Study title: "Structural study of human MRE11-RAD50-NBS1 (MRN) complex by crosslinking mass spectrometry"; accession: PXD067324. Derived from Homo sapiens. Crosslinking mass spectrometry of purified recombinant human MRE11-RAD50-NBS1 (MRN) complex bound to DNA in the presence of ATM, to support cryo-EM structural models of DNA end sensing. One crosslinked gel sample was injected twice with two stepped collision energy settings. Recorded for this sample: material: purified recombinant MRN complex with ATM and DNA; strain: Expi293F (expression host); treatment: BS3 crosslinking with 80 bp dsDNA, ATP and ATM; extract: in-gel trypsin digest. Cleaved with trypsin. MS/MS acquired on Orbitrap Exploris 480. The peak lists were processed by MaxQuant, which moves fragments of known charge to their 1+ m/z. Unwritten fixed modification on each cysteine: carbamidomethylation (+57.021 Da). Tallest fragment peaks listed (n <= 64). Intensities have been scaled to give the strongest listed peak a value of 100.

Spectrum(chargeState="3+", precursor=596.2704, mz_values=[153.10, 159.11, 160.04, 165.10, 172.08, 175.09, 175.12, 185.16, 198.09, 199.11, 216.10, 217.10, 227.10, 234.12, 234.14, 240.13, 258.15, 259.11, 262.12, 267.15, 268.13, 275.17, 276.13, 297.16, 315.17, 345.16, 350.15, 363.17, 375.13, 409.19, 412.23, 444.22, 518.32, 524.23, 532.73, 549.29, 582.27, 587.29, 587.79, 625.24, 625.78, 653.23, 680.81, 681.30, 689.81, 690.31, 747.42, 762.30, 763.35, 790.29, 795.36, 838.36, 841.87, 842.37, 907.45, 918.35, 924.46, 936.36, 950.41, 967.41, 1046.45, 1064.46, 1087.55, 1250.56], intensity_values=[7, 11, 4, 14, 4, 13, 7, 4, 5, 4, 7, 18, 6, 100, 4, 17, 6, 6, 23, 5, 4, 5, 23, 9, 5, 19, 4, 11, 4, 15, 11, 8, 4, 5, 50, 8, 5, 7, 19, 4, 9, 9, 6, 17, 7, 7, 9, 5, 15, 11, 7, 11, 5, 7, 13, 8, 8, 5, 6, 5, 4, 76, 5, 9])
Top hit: NFFQSVPECEHHQK
Match probability: 0.99
Other contenders: none
Modifications: only the fixed ones; Chemical formula: C78H111N23O24S; Bonds covered: 10 of 13; Neutral mass: 1785.789 Da; Cleavage: one end was not made by the enzyme; Order not fixed by the main ion series: N1-F2, C9-E10, Q13-K14
Peak annotations: internal QS-H2O (198.09), internal PE-CO (199.11), internal QS (216.10), internal PE (227.10), a2 (234.12), y2-NH3 (258.15), b2 (262.12), y2 (275.17), internal FQ (276.13), internal QSV-H2O (297.16), internal QSV (315.17), internal FQS-H2O (345.16), internal FQS (363.17), b3 (409.19), y3 (412.23), y8²⁺ (532.73), y4 (549.29), y9²⁺ (582.27), y10²⁺ (625.78), internal PECEH (653.23), y11-H2O²⁺ (680.81), y11-NH3²⁺ (681.30), y11²⁺ (689.81), y11²⁺ isotope (690.31), y12²⁺ (763.35), internal PECEHH (790.29), y6 (838.36), y7 (967.41), y8-H2O (1046.45), y8 (1064.46), y10 (1250.56)